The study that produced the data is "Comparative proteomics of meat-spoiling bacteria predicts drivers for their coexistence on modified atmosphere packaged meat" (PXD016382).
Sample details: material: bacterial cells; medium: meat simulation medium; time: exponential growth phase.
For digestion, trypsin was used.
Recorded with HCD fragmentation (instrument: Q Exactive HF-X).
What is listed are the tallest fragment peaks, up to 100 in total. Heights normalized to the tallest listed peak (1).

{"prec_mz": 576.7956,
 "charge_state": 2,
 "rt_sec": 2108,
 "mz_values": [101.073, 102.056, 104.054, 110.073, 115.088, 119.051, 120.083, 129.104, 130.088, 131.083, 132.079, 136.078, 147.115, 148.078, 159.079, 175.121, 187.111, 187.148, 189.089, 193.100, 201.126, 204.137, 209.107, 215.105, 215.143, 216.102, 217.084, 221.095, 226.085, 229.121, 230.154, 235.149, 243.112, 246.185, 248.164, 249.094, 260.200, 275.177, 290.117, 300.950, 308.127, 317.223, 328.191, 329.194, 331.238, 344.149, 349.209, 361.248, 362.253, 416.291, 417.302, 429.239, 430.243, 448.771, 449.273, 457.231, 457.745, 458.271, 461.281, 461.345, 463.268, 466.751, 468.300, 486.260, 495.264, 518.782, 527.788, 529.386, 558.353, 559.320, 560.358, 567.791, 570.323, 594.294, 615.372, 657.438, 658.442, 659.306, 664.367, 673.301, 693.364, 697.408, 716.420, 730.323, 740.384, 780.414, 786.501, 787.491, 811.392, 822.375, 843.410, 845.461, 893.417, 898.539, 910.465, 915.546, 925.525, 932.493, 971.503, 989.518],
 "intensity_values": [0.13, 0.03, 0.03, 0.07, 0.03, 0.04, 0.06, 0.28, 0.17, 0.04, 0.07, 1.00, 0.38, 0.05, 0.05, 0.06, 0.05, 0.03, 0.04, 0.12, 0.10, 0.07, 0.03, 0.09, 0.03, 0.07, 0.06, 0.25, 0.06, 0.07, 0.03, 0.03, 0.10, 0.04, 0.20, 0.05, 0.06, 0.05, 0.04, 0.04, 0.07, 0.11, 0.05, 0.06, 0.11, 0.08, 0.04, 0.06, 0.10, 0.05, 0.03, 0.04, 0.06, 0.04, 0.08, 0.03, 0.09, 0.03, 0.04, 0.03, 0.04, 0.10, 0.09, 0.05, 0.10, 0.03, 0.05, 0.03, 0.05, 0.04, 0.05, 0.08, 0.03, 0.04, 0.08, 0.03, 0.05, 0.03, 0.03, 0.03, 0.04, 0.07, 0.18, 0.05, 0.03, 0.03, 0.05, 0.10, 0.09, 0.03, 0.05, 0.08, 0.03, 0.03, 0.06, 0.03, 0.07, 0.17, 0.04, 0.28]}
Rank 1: YGSETFHALK - 99%
Chemical formula: C53H77N13O16
Precursor mass error: +13.5 ppm
Intensity explained: 52%
Bond coverage: 9 of 9
Neutral mass: 1151.577 Da
Order taken from the database: none
Annotation: {"imm E": 102.056, "imm H": 110.073, "imm F": 120.083, "y1-H2O": 129.104, "y1-NH3": 130.088, "imm Y": 136.078, "y1": 147.115, "int(SE-CO)": 189.089, "a2": 193.100, "int(HA)": 209.107, "int(SE)": 217.084, "b2": 221.095, "y2": 260.200, "b3-H2O": 290.117, "b3": 308.127, "y3": 331.238, "y8-H2O++": 457.745, "y8++": 466.751, "y4": 468.300, "y9-H2O++": 486.260, "y9++": 495.264, "precursor-H2O++": 567.791, "y5": 615.372, "y6": 716.420, "y7": 845.461, "y8": 932.493, "y9-H2O": 971.503, "y9": 989.518}
Looks chimeric with: VEDLHVSVAGK (2+), giving y2 204.137, b2 229.121, y3 275.177, b3 344.149, y5 461.281, b5 594.294, b6 693.364, y7 697.408, y9 925.525